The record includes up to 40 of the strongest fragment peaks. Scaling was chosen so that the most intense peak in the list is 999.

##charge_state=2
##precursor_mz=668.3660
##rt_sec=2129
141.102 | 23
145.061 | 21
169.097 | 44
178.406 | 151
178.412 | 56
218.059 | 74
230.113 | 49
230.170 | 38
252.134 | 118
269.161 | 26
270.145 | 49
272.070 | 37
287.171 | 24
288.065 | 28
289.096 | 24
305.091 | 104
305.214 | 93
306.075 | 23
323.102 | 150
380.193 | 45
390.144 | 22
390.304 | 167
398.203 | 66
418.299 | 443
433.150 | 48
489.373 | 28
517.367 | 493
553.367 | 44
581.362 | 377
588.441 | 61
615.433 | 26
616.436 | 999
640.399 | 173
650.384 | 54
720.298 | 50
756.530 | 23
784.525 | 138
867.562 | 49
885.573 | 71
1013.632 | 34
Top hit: (+304.21)-LVVPATQC(+57.02)GS
Match confidence: 99%
Elemental formula: C51[13C]7H99N13[15N]2O18S; Theoretical neutral mass: 1334.7189 Da; Precursor mass error: -1.1 ppm; Matched intensity: 76%; Bonds covered: 6 of 9; Protein: Poly(rC)-binding protein 1 (PCBP1, Q15365); Location: 102-111; Species: Homo sapiens; Neutral mass: 1334.717 Da; Peptide ends: one end was not made by the enzyme; Stretches of unproven order: P4-A5, C8-S10
Fragment ions:
* 141.10 = internal PA-CO
* 145.06 = y2-H2O
* 169.10 = internal PA
* 218.06 = internal C(+57.02)G
* 230.11 = internal TQ
* 252.13 = internal PAT-H2O
* 270.15 = internal PAT
* 289.10 = internal QC(+57.02)
* 305.09 = y3-H2O
* 305.21 = whole tag
* 323.10 = y3
* 390.14 = internal TQC(+57.02)
* 390.30 = a1
* 398.20 = internal PATQ
* 418.30 = b1
* 433.15 = y4-H2O
* 489.37 = a2
* 517.37 = b2
* 588.44 = a3
* 616.44 = b3
* 720.30 = y7
* 756.53 = a5
* 784.53 = b5
* 867.56 = b6-H2O
* 885.57 = b6
* 1013.63 = b7

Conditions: Derived from Homo sapiens. Recorded for this sample: strain: HCT116; material: cell lysate; extract: soluble fraction after 48-58 °C heat gradient; multiplexed treatments: water control, O-acetyl-ADP-ribose, ADP-ribose, nicotinamide, NAD, AMP (1 mM each). Enzymatic digestion was performed using trypsin. Mass spectrometer: Orbitrap Fusion Lumos. Fragmentation method: HCD.